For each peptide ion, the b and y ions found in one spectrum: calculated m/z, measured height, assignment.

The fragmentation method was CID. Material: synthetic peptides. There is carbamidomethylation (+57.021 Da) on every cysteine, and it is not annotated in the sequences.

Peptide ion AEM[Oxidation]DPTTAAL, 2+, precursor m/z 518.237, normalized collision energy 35
203.139 <20> <y2>
274.176 <9> <y3>
348.122 <3> <b3>
375.224 <11> <y4>
463.149 <20> <b4>
476.271 <6> <y5>
560.202 <3> <b5>
573.324 <20> <y6>
661.250 <14> <b6>
688.351 <6> <y7>
762.297 <26> <b7>
833.335 <66> <b8>
904.372 <100> <b9>

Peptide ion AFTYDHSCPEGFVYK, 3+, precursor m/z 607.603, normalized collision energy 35
219.113 <6> <b2>
310.176 <2> <y2>
320.160 <2> <b3>
420.219 <23> <y7++>
483.224 <19> <b4>
491.690 <6> <b8++>
500.234 <2> <y8++>
540.216 <1> <b9++>
543.750 <3> <y9++>
556.313 <1> <y4>
613.334 <4> <y5>
669.793 <3> <y11++>
751.324 <18> <y12++>
756.317 <1> <b13++>
801.848 <100> <y13++>
839.430 <16> <y7>
875.383 <3> <y14++>
982.372 <3> <b8>

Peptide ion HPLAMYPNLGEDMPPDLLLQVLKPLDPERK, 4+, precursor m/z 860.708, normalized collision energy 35
462.723 <2> <b8++>
519.266 <3> <b9++>
529.309 <4> <y4>
548.330 <4> <y9++>
550.281 <4> <b5>
612.298 <4> <b11++>
657.726 <36> <y17+++>
661.893 <3> <y11++>
669.811 <14> <b12++>
701.406 <4> <y18+++>
713.344 <16> <b6>
735.331 <10> <b13++>
757.420 <1> <y6>
774.977 <2> <y13++>
782.763 <2> <y20+++>
783.858 <2> <b14++>
801.770 <5> <y21+++>
831.519 <2> <y14++>
832.384 <1> <b15++>
839.465 <5> <y22+++>
909.830 <9> <y24+++>
924.440 <10> <b8>
937.559 <8> <y16++>
986.086 <100> <y17++>
1003.526 <2> <b27+++>
1037.524 <6> <b9>
1046.540 <1> <b28+++>
1051.606 <12> <y18++>
1094.545 <1> <b10>
1095.652 <2> <y9>
1109.119 <22> <y19++>
1173.641 <7> <y20++>
1194.720 <2> <y10>
1202.151 <18> <y21++>
1338.615 <3> <b12>
1469.655 <3> <b13>

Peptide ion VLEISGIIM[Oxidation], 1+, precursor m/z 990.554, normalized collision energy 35
342.202 <2> <b3>
392.221 <3> <y3>
449.243 <6> <y4>
455.286 <4> <b4>
536.275 <16> <y5>
542.318 <2> <b5>
599.340 <37> <b6>
649.359 <12> <y6>
712.424 <100> <b7>
778.401 <7> <y7>
825.508 <59> <b8>

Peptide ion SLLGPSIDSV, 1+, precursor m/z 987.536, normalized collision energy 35
320.145 <1> <y3>
433.229 <2> <y4>
468.282 <7> <b5>
520.261 <3> <y5>
555.314 <4> <b6>
617.314 <41> <y6>
668.398 <24> <b7>
674.336 <100> <y7>
783.425 <41> <b8>
787.420 <85> <y8>
870.457 <46> <b9>

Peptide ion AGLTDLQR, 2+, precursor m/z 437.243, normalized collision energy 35
175.119 <10> <y1>
242.150 <20> <b3>
303.178 <14> <y2>
316.672 <3> <y5++>
343.198 <17> <b4>
373.214 <53> <y6++>
401.725 <7> <y7++>
416.262 <19> <y3>
458.225 <8> <b5>
531.289 <47> <y4>
571.309 <7> <b6>
632.336 <100> <y5>
699.367 <10> <b7>
745.420 <7> <y6>
802.442 <5> <y7>

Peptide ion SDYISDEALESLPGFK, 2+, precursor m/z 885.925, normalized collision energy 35
294.181 <2> <y2>
351.203 <4> <y3>
366.130 <8> <b3>
448.255 <100> <y4>
479.214 <6> <b4>
561.340 <29> <y5>
566.246 <3> <b5>
648.372 <49> <y6>
681.273 <3> <b6>
703.364 <2> <y13++>
777.414 <39> <y7>
784.896 <6> <y14++>
810.315 <8> <b7>
890.498 <4> <y8>
961.535 <18> <y9>
994.436 <21> <b9>
1090.578 <8> <y10>
1123.479 <30> <b10>
1205.605 <10> <y11>
1210.511 <22> <b11>
1292.637 <33> <y12>
1323.595 <25> <b12>
1405.721 <4> <y13>
1420.648 <2> <b13>
1624.738 <4> <b15>

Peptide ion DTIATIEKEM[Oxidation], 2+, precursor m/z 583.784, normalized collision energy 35
217.082 <6> <b2>
295.096 <6> <y2>
330.166 <24> <b3>
383.686 <10> <y6++>
401.203 <34> <b4>
419.205 <6> <y7++>
423.191 <32> <y3>
436.740 <4> <b8++>
475.747 <26> <y8++>
501.261 <4> <b9++>
502.251 <24> <b5>
526.271 <12> <y9++>
552.233 <100> <y4>
615.335 <20> <b6>
665.317 <50> <y5>
744.377 <14> <b7>
766.365 <74> <y6>
837.402 <56> <y7>
872.472 <6> <b8>
950.486 <4> <y8>
1001.515 <14> <b9>

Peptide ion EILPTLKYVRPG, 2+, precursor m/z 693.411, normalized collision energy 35
243.134 <7> <b2>
329.193 <4> <y3>
356.218 <3> <b3>
416.756 <2> <y7++>
428.262 <6> <y4>
467.279 <2> <y8++>
515.806 <100> <y9++>
529.318 <1> <b9++>
554.318 <3> <b5>
572.348 <29> <y10++>
591.325 <30> <y5>
607.369 <30> <b10++>
628.890 <12> <y11++>
655.895 <9> <b11++>
667.403 <6> <b6>
719.420 <24> <y6>
832.504 <10> <y7>
933.552 <5> <y8>
958.561 <2> <b8>
1030.604 <56> <y9>
1057.629 <2> <b9>
1143.688 <5> <y10>
1213.730 <7> <b10>

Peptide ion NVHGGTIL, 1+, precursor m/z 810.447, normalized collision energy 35
351.178 <15> <b3>
408.199 <6> <b4>
460.277 <2> <y5>
465.220 <10> <b5>
566.268 <35> <b6>
597.336 <76> <y6>
679.352 <100> <b7>
696.404 <5> <y7>

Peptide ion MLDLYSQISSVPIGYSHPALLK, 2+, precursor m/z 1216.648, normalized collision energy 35
541.371 <6> <y5>
636.306 <2> <b5>
678.430 <2> <y6>
723.338 <1> <b6>
765.462 <4> <y7>
851.397 <4> <b7>
898.999 <1> <y17++>
928.525 <3> <y8>
946.467 <3> <b17++>
964.481 <9> <b8>
980.531 <2> <y18++>
985.547 <11> <y9>
1030.511 <2> <b19++>
1037.073 <4> <y19++>
1051.513 <4> <b9>
1094.586 <2> <y20++>
1098.631 <1> <y10>
1138.545 <2> <b10>
1195.683 <100> <y11>
1237.613 <3> <b11>
1294.752 <10> <y12>
1381.784 <10> <y13>
1468.816 <27> <y14>
1581.900 <7> <y15>
1709.958 <2> <y16>
1796.990 <4> <y17>
1891.926 <3> <b17>